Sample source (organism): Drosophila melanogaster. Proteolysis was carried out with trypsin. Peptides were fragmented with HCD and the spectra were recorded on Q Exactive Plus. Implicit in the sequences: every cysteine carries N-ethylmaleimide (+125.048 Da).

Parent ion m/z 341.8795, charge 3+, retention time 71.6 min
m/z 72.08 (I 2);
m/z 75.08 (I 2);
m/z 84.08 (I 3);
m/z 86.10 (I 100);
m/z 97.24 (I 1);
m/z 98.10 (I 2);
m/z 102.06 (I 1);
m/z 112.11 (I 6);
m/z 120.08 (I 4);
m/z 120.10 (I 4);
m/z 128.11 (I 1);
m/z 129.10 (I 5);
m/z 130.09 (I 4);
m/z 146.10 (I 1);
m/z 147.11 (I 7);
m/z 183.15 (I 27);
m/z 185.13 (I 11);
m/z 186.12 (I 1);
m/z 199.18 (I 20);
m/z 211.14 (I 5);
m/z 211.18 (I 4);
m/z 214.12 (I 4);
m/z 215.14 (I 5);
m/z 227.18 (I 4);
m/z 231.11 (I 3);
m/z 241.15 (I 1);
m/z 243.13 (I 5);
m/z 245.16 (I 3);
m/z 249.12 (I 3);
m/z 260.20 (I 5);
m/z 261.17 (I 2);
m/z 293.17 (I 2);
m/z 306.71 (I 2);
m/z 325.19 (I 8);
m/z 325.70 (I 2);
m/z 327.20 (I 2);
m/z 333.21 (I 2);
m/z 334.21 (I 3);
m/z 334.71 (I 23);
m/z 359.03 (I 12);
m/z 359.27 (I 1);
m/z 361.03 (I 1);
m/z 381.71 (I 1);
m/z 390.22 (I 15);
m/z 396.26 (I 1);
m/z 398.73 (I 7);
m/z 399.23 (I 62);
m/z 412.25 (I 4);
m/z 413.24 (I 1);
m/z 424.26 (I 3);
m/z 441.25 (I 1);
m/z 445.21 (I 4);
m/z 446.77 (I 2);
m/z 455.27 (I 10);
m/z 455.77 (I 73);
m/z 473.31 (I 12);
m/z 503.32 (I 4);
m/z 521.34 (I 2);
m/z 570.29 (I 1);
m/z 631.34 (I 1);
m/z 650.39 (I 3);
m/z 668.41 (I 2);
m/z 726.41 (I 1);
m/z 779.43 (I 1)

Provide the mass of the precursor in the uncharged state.
1022.617 Da, the result of (m/z minus 1.00728) times 3.

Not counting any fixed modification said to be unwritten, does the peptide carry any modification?
Yes: a heavy SILAC label on R7 and a heavy SILAC label on R8.

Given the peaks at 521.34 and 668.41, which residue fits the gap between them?
The spacing of 147.07 matches phenylalanine (F), whose residue mass is 147.07.

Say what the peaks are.
185.13 y1 | 521.34 y4 | 261.17 y4²⁺ | 668.41 y5 | 334.71 y5²⁺ | 399.23 y6²⁺ | 455.77 y7²⁺ | 227.18 b2 | 334.21 y2-NH3 | 390.22 y6-H2O²⁺ | 446.77 y7-H2O²⁺ | 199.18 a2 | 215.14 internal LE-CO | 243.13 internal LE | 86.10 imm L/I | 102.06 imm E | 120.08 imm F

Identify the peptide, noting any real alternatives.
  LLEFGLR[Label:13C(6)15N(4)]R[Label:13C(6)15N(4)] - almost certain